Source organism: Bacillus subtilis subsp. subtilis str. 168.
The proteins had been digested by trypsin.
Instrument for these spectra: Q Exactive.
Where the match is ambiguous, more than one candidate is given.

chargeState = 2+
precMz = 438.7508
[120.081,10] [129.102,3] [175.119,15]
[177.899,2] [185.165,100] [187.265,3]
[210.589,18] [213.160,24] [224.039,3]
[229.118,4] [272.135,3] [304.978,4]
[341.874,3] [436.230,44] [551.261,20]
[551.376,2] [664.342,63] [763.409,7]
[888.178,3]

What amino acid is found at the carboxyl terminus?
It is arginine (R).

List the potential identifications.
LVIDFNR (almost certain, 99%)

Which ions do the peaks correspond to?
mz,ion
185.165,a2
664.342,y5
436.230,y3
213.160,b2
551.261,y4
175.119,y1
120.081,Imm-F
763.409,y6
229.118,int(ID)
272.135,y2-NH3

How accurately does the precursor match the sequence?
The theoretical value, m/z 438.7505, yields a relative error of +0.6 ppm.

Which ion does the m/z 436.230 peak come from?
The peak at m/z 436.230 is y3: the last 3 residues (FNR), charge 1+.

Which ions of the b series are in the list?
b2.

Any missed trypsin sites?
None were missed.